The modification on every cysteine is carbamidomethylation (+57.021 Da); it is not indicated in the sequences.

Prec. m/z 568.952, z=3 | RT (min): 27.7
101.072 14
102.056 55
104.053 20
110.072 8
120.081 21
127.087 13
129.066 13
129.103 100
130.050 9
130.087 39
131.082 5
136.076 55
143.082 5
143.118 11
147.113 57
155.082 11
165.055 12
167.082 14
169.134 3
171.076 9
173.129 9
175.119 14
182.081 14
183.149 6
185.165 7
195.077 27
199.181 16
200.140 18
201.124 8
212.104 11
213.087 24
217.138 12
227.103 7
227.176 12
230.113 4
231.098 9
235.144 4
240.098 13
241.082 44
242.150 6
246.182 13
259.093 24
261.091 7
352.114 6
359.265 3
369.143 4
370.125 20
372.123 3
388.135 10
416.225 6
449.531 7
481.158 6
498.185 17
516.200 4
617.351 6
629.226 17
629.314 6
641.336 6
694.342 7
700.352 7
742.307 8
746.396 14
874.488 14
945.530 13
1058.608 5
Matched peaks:
* 129.103 = y_1-18
* 147.113 = y_1
* 102.056 = imm. E
* 241.082 = b_2-17
* 130.087 = y_1-17
* 370.125 = b_3-17
* 104.053 = imm. M
* 498.185 = b_4-18
* 629.226 = b_5-18
* 874.488 = y_7
* 101.072 = a_1
* 746.396 = y_6
* 945.530 = y_8
* 246.182 = y_2
* 240.098 = b_2-18
* 388.135 = internal EEE
* 742.307 = b_6-18
* 617.351 = y_5
* 1058.608 = y_9
* 369.143 = b_3-18
* 230.113 = a_2
* 516.200 = b_4
* 359.265 = y_3
Call: QEEEMIAKEEELVK (99%)
Mods: none
Elemental formula: C72H121N17O28S
Theoretical neutral mass: 1703.8288 Da
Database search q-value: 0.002
Protein match: Myosin-9 (MYH9, F6X485)
Location: 864-877
Measured neutral mass: 1703.834 Da
Residues whose order the peaks leave open: Q1-E4

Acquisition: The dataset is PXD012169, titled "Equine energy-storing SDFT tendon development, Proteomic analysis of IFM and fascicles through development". Species sampled: Equus caballus. Enzymatic digestion was performed using trypsin. The spectra were recorded on Q Exactive.